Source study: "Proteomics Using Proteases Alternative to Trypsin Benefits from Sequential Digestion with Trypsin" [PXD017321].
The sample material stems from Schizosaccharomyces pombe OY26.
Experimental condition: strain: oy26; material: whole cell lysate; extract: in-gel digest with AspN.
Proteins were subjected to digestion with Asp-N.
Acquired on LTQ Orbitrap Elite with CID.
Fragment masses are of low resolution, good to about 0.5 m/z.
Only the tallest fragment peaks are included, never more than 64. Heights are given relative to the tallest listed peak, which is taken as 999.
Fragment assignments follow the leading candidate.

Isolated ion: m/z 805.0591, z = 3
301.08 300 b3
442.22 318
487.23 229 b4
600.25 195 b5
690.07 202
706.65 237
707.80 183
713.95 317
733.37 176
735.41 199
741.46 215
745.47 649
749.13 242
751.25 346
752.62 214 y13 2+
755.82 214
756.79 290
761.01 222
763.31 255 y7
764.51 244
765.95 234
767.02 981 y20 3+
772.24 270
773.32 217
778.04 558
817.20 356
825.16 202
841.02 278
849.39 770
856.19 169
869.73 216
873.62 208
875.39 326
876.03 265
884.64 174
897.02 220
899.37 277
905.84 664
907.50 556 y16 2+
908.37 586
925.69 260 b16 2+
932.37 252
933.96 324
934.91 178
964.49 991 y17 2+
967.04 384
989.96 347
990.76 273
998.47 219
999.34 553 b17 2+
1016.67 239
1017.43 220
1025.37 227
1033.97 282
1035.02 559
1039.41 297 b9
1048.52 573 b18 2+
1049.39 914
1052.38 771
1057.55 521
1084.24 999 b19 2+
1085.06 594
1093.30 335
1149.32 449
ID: DNAWLPRGELMETHAKM(ox)VAEV
P(correct): 0.75
Could also be: DNAWLPRGELM(ox)ETHAKMVAEV, probability 0.25
Localization is not certain.
Species: Schizosaccharomyces pombe